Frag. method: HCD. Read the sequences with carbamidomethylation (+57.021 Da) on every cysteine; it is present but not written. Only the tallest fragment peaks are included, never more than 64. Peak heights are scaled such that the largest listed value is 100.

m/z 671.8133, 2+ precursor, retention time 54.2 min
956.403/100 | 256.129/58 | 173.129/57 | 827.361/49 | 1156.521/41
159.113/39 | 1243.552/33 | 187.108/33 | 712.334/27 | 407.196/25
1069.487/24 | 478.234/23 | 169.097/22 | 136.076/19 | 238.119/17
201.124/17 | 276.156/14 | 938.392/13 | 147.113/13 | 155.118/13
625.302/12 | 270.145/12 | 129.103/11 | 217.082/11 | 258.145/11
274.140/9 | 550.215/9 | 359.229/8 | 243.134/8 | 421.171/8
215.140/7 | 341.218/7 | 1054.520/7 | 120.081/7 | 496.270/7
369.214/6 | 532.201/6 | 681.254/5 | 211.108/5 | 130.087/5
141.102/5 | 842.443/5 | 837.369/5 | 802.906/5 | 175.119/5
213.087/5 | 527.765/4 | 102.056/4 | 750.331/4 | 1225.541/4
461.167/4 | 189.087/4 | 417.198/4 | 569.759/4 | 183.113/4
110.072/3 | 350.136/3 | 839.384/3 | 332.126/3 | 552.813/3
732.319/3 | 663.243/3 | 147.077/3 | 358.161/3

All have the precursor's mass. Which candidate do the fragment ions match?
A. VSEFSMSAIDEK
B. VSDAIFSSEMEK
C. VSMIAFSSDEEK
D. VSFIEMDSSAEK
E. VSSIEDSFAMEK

Choice E (VSSIEDSFAMEK). Number of matched b and y ions: 5 for A, 6 for B, 5 for C, 5 for D and 13 for E.

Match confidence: near certain
Fragment matches: y8+ 956.40; b3-H2O+ 256.13; int(SI-CO) 173.13; y7+ 827.36; y10+ 1156.52; a2+ 159.11; y11+ 1243.55; b2+ 187.11; y6+ 712.33; y3+ 407.20; y9+ 1069.49; y4+ 478.23; b2-H2O+ 169.10; int(SI) 201.12; y2+ 276.16; y8-H2O+ 938.39; y1+ 147.11; y5+ 625.30; y1-H2O+ 129.10; y2-H2O+ 258.15; b3+ 274.14; int(IE) 243.13; int(DSFA) 421.17; int(IE-CO) 215.14; F immonium 120.08; b4-H2O+ 369.21; y1-NH3+ 130.09; E immonium 102.06; y11-H2O+ 1225.54; int(SSIE) 417.20; y10-H2O++ 569.76; int(SI-H2O) 183.11; int(DSF) 350.14; int(AME) 332.13; int(IED) 358.16